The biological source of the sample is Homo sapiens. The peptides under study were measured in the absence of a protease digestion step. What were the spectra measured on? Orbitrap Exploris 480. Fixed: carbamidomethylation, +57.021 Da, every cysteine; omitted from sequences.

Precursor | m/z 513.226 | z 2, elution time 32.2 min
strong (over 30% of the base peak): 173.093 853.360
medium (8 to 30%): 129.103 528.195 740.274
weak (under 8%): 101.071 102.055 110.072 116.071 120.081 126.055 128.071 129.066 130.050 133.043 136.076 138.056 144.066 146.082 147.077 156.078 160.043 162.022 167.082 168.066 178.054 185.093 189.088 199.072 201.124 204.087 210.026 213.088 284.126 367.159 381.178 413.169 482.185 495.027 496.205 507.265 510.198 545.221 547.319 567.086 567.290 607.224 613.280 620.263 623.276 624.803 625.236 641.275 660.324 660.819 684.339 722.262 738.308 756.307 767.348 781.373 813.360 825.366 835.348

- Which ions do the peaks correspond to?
  y2 at 173.093; y8 at 813.360; b2 at 213.088; b4 at 367.159; b5 at 496.205; b7 at 740.274; b8 at 853.360; y6-H2O at 641.275; b7-H2O at 722.262; b8-H2O at 835.348; a2 at 185.093; a8 at 825.366; internal PGE at 284.126; internal PPGE at 381.178; internal PGEE at 413.169; internal PGEED at 528.195; imm. E at 102.055

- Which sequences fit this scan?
  1) DPPGEEDLPG - confident, 99%

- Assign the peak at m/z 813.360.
  m/z 813.360 = y8; the last 8 residues (PGEEDLPG), charge 1+.

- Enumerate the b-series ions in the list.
  b2, b4, b5, b7 and b8.